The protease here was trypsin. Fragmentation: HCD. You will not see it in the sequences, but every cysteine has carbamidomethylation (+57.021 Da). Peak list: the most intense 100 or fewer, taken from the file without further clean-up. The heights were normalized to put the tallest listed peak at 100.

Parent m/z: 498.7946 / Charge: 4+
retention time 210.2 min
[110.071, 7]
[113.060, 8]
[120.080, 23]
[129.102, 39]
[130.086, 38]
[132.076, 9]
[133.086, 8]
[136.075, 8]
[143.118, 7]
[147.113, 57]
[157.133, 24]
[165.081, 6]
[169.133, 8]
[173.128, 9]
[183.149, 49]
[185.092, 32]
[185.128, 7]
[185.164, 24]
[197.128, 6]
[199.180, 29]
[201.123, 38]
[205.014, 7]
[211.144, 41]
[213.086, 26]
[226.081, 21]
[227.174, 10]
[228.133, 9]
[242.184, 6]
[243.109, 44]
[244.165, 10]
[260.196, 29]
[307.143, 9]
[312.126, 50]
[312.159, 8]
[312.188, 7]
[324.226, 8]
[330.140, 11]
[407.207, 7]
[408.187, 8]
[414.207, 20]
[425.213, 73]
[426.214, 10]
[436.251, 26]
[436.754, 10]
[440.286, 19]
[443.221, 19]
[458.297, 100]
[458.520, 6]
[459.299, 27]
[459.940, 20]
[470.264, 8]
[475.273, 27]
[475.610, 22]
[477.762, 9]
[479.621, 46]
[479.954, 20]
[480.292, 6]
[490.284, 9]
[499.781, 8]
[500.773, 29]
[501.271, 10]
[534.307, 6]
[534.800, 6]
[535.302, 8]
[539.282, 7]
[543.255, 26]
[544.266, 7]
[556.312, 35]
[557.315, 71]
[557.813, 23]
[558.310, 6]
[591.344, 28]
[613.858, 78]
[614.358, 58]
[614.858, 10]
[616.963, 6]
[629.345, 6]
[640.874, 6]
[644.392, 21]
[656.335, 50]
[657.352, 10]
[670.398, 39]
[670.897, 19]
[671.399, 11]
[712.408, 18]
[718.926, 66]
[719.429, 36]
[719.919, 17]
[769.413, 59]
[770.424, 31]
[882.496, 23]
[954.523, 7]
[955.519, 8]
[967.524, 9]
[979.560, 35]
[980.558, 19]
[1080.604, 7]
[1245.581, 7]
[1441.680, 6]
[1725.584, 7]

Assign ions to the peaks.
y1+ +K = 147.113 | y2+ +I = 260.196 | y4+ +PT = 458.297 | y8++ = 436.251 | y9++ +E = 500.773 | y10++ +L = 557.315 | y11++ +L = 613.858 | y12++ +L = 670.398 | y13++ +P = 718.926 | y13+++ = 479.621 | b2+ +NQ = 243.109 | b3+ +S = 330.140 | b4+ +L = 443.221 | b5+ +I = 556.312 | y1-H2O+ = 129.102 | y1-NH3+ = 130.086 | y2-H2O+ = 242.184 | y4-H2O+ = 440.286 | b2-NH3+ = 226.081 | b3-H2O+ = 312.126 | b4-H2O+ = 425.213 | b5-NH3+ = 539.282 | internal SL-CO = 173.128 | internal IP-CO = 183.149 | internal DP-CO = 185.092 | internal LI-CO = 199.180 | internal SL = 201.123 | internal IP = 211.144 | internal DP = 213.086 | internal LI = 227.174 | internal LIP = 324.226 | internal ARAD = 414.207 | b4-H2O+ isotope = 426.214 | y8++ isotope = 436.754 | y4+ isotope = 459.299 | y13+++ isotope = 479.954 | y13+++ 2nd isotope = 480.292 | y9++ isotope = 501.271 | y10++ isotope = 557.813 | y10++ 2nd isotope = 558.310 | y11++ isotope = 614.358 | y11++ 2nd isotope = 614.858 | y12++ isotope = 670.897 | y12++ 2nd isotope = 671.399 | y13++ isotope = 719.429

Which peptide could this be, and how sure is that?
{"NQSLIPLLLEARADPTIK": "fairly confident, 90%"}

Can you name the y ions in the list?
y1, y2, y4, y8, y9, y10, y11, y12 and y13.

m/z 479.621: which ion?
It is y13+++ at m/z 479.621: the last 13 residues (PLLLEARADPTIK), charge 3+.

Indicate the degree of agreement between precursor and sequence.
Using the theoretical m/z of 498.7927, one obtains an error of +3.9 ppm.

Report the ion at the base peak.
It is y4+ at m/z 458.297: the last 4 residues (PTIK), charge 1+.